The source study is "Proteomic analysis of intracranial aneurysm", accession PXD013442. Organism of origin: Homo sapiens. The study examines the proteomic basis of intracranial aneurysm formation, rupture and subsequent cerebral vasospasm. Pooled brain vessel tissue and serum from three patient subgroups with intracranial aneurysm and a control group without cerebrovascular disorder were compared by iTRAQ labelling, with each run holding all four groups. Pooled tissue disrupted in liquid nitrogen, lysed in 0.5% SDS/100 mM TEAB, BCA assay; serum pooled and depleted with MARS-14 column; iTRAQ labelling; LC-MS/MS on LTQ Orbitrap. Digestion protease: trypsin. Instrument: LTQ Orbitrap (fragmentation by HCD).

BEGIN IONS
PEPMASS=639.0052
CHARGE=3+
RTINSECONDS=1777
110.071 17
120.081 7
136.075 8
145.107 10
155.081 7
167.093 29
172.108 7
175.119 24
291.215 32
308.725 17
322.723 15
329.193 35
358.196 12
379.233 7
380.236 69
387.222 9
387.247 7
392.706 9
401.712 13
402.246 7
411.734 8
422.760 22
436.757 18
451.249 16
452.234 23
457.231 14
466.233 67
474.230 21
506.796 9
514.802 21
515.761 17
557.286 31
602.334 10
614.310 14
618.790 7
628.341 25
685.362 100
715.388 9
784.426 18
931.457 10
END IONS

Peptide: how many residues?
It contains 17 residues.

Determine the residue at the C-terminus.
R, arginine.

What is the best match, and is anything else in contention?
[+144.1021]-VRGEESEVTVGGLEPGR
How sure: confident, 99%
Alternatives: none close

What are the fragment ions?
y1+	175.12
y3+	329.19
y6+	628.34
y7+	685.36
y8+	784.43
b5+	715.39
b5++	358.20
b6++	401.71
b7+	931.46
b7++	466.23
b6-H2O++	392.71
b7-H2O++	457.23
b9-H2O++	557.29
int. PG	155.08
whole tag	145.11

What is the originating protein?
Tenascin-X (TNXB, P22105), residues 2782 to 2798.

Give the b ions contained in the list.
b5, b6 and b7.

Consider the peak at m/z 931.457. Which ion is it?
The signal at m/z 931.457 is annotated b7+: the first 7 residues (VRGEESE), charge 1+.